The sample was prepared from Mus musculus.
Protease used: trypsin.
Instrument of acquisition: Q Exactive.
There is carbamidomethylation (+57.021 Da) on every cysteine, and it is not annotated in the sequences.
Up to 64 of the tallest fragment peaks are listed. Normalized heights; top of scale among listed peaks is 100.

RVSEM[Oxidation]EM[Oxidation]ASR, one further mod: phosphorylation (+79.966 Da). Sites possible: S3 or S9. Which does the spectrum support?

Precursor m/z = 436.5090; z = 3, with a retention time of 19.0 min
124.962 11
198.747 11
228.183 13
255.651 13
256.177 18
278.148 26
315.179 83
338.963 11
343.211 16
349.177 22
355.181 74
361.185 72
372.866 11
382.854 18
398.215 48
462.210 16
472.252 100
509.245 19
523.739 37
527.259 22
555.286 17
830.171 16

The modification is assigned to S9: RVSEM[Oxidation]EM[Oxidation]AS[Phospho]R. The site that agrees with b3 at 343.211 and b4 at 472.252 is S9 and not S3.

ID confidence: 0.99
Assignments: b2 at 256.177, b3 at 343.211, b4 at 472.252, y3-H3PO4 at 315.179, y4-H3PO4 at 462.210, b5-CH4SO at 555.286, a2 at 228.183